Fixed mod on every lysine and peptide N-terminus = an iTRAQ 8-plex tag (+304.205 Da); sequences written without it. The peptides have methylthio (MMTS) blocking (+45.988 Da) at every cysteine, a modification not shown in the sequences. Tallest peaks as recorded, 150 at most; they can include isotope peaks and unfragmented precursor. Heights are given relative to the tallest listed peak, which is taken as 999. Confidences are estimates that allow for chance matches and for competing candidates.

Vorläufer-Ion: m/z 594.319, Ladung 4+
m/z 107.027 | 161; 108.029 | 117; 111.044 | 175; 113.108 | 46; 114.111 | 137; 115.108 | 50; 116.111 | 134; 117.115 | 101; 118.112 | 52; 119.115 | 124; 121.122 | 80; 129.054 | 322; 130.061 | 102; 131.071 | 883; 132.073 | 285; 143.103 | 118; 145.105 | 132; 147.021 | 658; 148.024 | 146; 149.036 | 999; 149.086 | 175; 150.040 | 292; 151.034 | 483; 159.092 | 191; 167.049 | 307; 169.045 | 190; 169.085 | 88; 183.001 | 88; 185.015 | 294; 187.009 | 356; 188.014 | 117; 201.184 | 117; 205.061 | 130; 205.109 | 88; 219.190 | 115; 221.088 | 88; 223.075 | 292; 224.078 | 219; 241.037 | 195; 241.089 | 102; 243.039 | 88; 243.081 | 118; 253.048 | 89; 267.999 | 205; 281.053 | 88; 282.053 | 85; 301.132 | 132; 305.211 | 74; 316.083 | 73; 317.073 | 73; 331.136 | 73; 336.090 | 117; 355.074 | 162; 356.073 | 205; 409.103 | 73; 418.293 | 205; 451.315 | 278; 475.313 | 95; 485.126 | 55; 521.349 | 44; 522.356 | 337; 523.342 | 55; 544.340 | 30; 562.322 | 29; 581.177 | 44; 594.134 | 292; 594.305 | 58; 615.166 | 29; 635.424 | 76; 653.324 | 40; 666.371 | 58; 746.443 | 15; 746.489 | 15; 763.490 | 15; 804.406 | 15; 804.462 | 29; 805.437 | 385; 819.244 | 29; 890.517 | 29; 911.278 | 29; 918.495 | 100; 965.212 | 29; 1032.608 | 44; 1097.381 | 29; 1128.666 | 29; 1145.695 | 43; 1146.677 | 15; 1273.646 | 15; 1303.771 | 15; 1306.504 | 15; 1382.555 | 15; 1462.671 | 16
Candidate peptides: {"LGSQDLLNWCMQIAK": "90%"}
Mods: only the fixed ones
Calculated monoisotopic mass: 2373.2468 Da
Matched intensity: 19%
Source protein: Receptor tyrosine-protein kinase erbB-2 (ERBB2, P04626)
Species: Homo sapiens
Observed mass: 2373.247 Da
Interpreted peaks: tag reporter (113.108), tag reporter (114.111), tag reporter (115.108), tag reporter (116.111), tag reporter (117.115), tag reporter (118.112), tag reporter (119.115), tag reporter (121.122), imm W (159.092), cleaved tag (305.211), b1 (418.293), y1 (451.315), b2 (475.313), y2 (522.356), b3-H2O (544.340), y3 (635.424), y4 (763.490), b5 (805.437), a6 (890.517), b6 (918.495)

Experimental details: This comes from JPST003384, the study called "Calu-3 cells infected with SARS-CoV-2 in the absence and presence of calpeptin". Organism(s): Homo sapiens. Conditions of this sample: strain: Calu-3; material: cells. For digestion, trypsin was used. Acquisition was done on TripleTOF 5600.